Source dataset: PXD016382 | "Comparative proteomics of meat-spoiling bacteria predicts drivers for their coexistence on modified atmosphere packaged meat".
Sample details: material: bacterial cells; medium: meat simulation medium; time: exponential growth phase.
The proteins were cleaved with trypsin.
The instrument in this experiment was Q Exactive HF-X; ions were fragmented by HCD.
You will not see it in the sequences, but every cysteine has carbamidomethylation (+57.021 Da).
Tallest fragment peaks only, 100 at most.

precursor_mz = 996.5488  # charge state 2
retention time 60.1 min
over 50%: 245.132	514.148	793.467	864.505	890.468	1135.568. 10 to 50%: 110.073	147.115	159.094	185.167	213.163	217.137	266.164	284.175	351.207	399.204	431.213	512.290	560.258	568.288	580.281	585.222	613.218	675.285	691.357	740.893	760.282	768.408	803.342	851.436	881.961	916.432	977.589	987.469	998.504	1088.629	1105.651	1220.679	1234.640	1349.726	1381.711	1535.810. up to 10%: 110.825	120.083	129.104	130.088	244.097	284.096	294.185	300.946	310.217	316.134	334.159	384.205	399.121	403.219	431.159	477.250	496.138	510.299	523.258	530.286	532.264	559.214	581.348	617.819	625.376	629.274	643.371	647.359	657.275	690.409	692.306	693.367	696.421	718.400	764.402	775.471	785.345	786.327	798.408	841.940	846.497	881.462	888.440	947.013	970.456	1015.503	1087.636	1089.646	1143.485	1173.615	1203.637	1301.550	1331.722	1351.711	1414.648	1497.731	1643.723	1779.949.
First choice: VIPFWEDQIAPAILDHK (confidence 0.99)
Calculated monoisotopic mass: 1991.0516 Da | Matched intensity: 60% | Bond coverage: 15 of 16 | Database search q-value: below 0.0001 | Taxon: Carnobacterium divergens | Order not fixed by the main ion series: P11-A12
Ion assignments:
110.073: H immonium
120.083: F immonium
129.104: y(1)-H2O
130.088: y(1)-NH3
147.115: y(1)
159.094: W immonium
185.167: a(2)
213.163: b(2)
217.137: int(PF-CO)
244.097: int(DQ)
245.132: int(PF)
266.164: y(2)-H2O
284.175: y(2)
310.217: b(3)
316.134: int(WE)
334.159: int(FW)
399.204: y(3)
431.159: int(WED)
431.213: int(PFW)
510.299: int(PAILD)
512.290: y(4)
560.258: int(PFWE)
625.376: y(5)
643.371: b(5)
647.359: int(PAILDH)
675.285: int(PFWED)
768.408: y(13)++
793.467: y(7)
803.342: int(PFWEDQ)
841.940: y(14)++
846.497: y(8)-H2O
864.505: y(8)
881.462: y(15)-H2O++
881.961: y(15)-NH3++
890.468: y(15)++
947.013: y(16)++
977.589: y(9)
1015.503: b(8)
1087.636: y(10)-H2O
1088.629: y(10)-NH3
1105.651: y(10)
1220.679: y(11)
1331.722: y(12)-H2O
1349.726: y(12)
1535.810: y(13)